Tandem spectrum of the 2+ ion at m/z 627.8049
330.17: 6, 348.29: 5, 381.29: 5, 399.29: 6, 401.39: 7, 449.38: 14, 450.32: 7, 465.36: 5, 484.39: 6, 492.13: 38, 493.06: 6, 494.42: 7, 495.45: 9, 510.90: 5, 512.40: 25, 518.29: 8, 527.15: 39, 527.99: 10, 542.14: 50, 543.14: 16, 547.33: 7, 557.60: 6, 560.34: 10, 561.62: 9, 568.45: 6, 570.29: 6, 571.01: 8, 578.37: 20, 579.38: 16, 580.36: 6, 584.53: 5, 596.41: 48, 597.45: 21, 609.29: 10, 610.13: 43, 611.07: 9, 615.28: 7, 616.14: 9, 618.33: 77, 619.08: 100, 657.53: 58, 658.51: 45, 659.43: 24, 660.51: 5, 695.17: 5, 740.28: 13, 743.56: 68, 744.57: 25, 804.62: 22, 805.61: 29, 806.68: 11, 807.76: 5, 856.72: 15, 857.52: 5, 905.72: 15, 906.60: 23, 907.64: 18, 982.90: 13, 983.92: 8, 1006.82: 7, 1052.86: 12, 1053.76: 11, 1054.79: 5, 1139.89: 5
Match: DGPELFTFNSK 0.98
Calculated monoisotopic mass: 1253.5928 Da
Mass error: +1.9 ppm
Explained intensity: 34%
Bonds covered: 6 of 10
Neutral mass: 1253.595 Da
Ions assigned:
330.17: 6 [n/a], 348.29: 5 [y3], 381.29: 5 [b4-H2O], 399.29: 6 [b4], 401.39: 7 [n/a], 449.38: 14 [n/a], 450.32: 7 [n/a], 465.36: 5 [n/a], 484.39: 6 [n/a], 492.13: 38 [n/a], 493.06: 6 [n/a], 494.42: 7 [b5-H2O], 495.45: 9 [y4], 510.90: 5 [n/a], 512.40: 25 [b5], 518.29: 8 [n/a], 527.15: 39 [n/a], 527.99: 10 [n/a], 542.14: 50 [y9^2], 543.14: 16 [n/a], 547.33: 7 [n/a], 557.60: 6 [n/a], 560.34: 10 [n/a], 561.62: 9 [y10-H2O^2], 568.45: 6 [n/a], 570.29: 6 [n/a], 571.01: 8 [n/a], 578.37: 20 [n/a], 579.38: 16 [n/a], 580.36: 6 [n/a], 584.53: 5 [n/a], 596.41: 48 [y5], 597.45: 21 [y5 13C], 609.29: 10 [n/a], 610.13: 43 [n/a], 611.07: 9 [n/a], 615.28: 7 [n/a], 616.14: 9 [n/a], 618.33: 77 [n/a], 619.08: 100 [precursor-H2O^2], 657.53: 58 [n/a], 658.51: 45 [n/a], 659.43: 24 [n/a], 660.51: 5 [n/a], 695.17: 5 [n/a], 740.28: 13 [n/a], 743.56: 68 [y6], 744.57: 25 [y6 13C], 804.62: 22 [n/a], 805.61: 29 [n/a], 806.68: 11 [n/a], 807.76: 5 [n/a], 856.72: 15 [y7], 857.52: 5 [n/a], 905.72: 15 [n/a], 906.60: 23 [n/a], 907.64: 18 [n/a], 982.90: 13 [n/a], 983.92: 8 [n/a], 1006.82: 7 [n/a], 1052.86: 12 [n/a], 1053.76: 11 [n/a], 1054.79: 5 [n/a], 1139.89: 5 [n/a]

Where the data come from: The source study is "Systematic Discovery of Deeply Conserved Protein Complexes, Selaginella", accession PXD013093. Organism: Selaginella moellendorffii. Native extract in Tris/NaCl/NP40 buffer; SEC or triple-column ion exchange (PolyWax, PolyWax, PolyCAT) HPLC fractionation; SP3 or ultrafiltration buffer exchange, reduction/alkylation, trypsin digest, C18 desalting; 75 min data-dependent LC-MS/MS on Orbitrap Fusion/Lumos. Protein digestion was performed with trypsin. The instrument used was Orbitrap Fusion Lumos. Low-resolution MS/MS; allow 0.5 m/z on fragment masses.